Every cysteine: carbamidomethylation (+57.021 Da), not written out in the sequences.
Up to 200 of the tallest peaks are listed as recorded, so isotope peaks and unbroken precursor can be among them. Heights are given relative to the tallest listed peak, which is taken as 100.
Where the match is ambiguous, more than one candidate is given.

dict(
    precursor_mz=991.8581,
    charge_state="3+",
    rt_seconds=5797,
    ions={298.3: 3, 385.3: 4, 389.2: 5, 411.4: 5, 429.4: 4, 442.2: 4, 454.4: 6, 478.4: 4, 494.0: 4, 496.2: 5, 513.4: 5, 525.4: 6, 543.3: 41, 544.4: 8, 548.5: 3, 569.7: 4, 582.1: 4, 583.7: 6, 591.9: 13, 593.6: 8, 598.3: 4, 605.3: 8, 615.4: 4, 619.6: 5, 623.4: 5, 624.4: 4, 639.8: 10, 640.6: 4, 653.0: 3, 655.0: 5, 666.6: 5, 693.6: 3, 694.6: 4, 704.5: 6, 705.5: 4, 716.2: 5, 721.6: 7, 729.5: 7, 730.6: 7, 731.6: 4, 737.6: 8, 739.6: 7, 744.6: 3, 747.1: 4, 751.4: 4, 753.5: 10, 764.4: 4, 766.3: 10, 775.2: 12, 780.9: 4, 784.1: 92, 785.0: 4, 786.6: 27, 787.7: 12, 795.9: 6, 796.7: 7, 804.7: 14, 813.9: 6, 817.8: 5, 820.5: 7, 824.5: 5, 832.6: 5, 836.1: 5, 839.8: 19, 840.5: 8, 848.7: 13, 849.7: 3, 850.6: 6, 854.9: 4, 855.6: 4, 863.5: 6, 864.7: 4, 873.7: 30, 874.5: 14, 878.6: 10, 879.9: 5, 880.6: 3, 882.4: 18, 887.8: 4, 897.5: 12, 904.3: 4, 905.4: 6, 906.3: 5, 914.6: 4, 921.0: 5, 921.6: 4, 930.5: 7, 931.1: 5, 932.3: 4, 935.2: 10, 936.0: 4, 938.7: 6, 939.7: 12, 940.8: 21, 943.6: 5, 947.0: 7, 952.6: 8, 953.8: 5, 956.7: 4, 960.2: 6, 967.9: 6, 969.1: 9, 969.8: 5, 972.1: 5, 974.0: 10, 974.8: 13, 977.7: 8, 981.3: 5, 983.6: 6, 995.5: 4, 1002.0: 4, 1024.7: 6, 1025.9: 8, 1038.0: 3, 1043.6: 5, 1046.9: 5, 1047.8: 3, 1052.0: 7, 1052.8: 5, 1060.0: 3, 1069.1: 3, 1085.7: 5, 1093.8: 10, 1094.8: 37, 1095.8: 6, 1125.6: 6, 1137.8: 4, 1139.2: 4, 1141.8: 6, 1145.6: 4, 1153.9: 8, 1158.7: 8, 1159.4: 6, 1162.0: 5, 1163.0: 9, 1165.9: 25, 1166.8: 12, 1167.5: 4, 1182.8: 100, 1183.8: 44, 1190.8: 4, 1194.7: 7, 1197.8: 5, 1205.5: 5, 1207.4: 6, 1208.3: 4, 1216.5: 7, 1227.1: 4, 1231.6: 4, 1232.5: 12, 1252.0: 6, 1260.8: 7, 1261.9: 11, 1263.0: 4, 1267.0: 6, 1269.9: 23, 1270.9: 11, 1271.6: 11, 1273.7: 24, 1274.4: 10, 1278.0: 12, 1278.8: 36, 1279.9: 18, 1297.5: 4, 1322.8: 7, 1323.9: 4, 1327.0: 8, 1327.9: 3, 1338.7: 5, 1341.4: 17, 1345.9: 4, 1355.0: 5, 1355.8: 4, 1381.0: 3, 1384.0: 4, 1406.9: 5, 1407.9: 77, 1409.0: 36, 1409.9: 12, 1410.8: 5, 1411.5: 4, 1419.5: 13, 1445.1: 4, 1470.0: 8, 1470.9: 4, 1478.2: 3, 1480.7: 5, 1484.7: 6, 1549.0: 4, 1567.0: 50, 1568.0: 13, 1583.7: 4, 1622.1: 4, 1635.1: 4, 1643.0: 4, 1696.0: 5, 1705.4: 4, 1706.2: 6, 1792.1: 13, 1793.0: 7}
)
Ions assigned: 543.3 -> y5, 729.5 -> y7, 786.6 -> y8, 873.7 -> y9, 1085.7 -> y11, 1182.8 -> y12, 591.9 -> y12++, 1269.9 -> y13, 1470.0 -> y15, 1567.0 -> y16, 784.1 -> y16++, 1696.0 -> y17, 848.7 -> y17++, 1419.5 -> y27++, 753.5 -> b6, 1165.9 -> b10, 1278.8 -> b11, 1407.9 -> b12, 1792.1 -> b16, 855.6 -> y9-H2O, 775.2 -> y16-H2O++, 839.8 -> y17-H2O++, 411.4 -> b3-H2O, 977.7 -> b8-H2O, 1261.9 -> b11-NH3, 1094.8 -> b9 or b20++, 544.4 -> y5 13C, 787.7 -> y8 13C, 874.5 -> y9 13C, 1166.8 -> b10 13C, 1183.8 -> y12 13C, 1263.0 -> b11-NH3 13C, 1270.9 -> y13 13C, 1279.9 -> b11 13C, 1409.0 -> b12 13C, 1470.9 -> y15 13C, 1568.0 -> y16 13C, 1793.0 -> b16 13C
Ranked matches:
- K[Label:13C(6)15N(2)]EYPNIEIVAIEPEASPVLSGGEPGPHK[Label:13C(6)15N(2)] (99%)
Mods: a heavy SILAC label on K1 and a heavy SILAC label on K28
Bonds covered: 13 of 27
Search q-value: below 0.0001
Protein match: Cysteine synthase (cysK, P63870)
Residues whose order the peaks leave open: E2-I6, E7-A10, E14-A15, V18-L19, G22-E23, P24-K28

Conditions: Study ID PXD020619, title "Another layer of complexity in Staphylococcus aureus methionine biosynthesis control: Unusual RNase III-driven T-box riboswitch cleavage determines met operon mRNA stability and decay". Organism of origin: Staphylococcus aureus subsp. aureus str. Newman. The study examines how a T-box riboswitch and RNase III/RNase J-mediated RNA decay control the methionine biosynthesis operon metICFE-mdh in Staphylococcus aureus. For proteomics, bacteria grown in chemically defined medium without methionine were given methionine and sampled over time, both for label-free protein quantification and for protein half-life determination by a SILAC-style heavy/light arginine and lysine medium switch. Protease for the digest: trypsin. Peptide fragmentation: CID. The fragment scans are low resolution (about ±0.5 m/z).